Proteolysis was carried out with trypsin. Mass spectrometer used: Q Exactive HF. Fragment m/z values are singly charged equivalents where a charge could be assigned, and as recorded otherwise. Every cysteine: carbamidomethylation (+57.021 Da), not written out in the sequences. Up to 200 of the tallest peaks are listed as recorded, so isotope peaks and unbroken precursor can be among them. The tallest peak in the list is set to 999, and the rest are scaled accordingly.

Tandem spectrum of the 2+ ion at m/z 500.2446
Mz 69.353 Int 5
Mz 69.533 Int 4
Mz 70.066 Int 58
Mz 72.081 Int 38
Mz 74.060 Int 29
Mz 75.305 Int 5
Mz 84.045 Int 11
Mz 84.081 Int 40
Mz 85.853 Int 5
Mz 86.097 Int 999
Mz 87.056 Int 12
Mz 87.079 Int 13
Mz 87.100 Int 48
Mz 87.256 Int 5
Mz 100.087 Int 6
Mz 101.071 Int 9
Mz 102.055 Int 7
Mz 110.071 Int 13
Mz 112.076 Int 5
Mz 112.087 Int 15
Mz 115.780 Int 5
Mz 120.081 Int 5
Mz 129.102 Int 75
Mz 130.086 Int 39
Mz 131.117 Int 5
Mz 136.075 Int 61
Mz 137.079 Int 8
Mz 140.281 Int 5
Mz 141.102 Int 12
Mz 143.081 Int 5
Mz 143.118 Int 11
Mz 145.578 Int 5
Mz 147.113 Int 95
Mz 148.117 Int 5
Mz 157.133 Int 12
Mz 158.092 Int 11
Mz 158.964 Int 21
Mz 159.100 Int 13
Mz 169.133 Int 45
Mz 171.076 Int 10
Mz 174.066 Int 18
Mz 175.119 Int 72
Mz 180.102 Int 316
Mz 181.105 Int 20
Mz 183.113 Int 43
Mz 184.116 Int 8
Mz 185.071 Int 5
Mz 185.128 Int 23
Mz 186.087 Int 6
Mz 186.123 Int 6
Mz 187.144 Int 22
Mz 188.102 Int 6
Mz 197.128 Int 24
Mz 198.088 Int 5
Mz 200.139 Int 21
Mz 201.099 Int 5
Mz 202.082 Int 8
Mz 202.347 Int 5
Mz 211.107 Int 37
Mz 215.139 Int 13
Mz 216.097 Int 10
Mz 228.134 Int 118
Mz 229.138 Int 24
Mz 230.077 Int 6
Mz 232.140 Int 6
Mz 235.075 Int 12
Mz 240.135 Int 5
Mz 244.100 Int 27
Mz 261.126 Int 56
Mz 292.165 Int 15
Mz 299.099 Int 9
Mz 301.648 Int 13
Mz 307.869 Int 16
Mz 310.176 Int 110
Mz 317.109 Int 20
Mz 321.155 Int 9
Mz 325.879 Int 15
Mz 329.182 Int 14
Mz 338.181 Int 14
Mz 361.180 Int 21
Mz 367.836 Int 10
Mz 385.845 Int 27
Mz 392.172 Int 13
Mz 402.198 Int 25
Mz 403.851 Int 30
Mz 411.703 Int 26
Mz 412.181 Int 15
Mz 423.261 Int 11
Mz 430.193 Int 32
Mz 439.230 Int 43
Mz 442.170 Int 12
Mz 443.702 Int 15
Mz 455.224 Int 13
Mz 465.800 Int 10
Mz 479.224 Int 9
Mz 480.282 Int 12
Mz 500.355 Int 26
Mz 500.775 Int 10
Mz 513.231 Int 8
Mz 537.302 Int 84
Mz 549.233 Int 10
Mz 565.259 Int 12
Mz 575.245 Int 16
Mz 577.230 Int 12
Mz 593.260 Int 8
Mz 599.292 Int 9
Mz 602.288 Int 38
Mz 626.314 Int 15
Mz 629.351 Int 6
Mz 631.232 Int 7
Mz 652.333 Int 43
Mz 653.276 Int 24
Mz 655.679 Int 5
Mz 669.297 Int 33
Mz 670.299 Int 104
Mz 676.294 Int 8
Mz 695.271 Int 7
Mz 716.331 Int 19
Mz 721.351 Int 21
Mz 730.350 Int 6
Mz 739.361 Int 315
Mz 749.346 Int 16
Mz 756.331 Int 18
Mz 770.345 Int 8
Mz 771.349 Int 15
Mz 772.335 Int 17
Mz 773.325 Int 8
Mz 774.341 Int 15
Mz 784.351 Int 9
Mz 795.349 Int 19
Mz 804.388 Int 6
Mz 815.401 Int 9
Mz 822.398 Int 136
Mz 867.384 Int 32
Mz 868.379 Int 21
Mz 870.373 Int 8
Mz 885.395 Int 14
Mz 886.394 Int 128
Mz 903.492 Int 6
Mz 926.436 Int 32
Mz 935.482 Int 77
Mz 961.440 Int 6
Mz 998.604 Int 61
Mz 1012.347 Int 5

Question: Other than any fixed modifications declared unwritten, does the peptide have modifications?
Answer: Yes - oxidation on M2.

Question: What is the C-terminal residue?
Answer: Residue: lysine (K).

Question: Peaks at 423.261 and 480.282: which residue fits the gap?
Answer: The separation is 57.021, consistent with glycine (G) at residue mass 57.021.

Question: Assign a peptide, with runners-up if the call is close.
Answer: IM[Oxidation]SDGGLYK
How sure: 0.99
Other contenders: -

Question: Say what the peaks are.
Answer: 147.113: y1; 310.176: y2; 423.261: y3; 480.282: y4; 537.302: y5; 652.333: y6; 739.361: y7; 886.394: y8; 443.702: y8++; 261.126: b2; 577.230: b6; 129.102: y1-H2O; 130.086: y1-NH3; 292.165: y2-H2O; 721.351: y7-H2O; 361.180: y7-H2O++; 822.398: y8-CH4SO; 411.703: y8-CH4SO++; 197.128: b2-CH4SO; 513.231: b6-CH4SO; 626.314: b7-CH4SO; 549.233: a6; 228.134: int(GGL); 230.077: int(DGG); 235.075: int(M[Oxidation]S); 317.109: int(SDGG); 84.081: Imm-K-NH3; 86.097: Imm-L/I; 136.075: Imm-Y; 87.100: Imm-L/I 13C; 137.079: Imm-Y 13C; 148.117: y1 13C; 229.138: int(GGL) 13C

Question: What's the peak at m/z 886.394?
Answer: Ion: y8. m/z: 886.394. Corresponds to the last 8 residues (MSDGGLYK), charge 1+.

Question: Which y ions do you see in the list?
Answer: y1, y2, y3, y4, y5, y6, y7 and y8.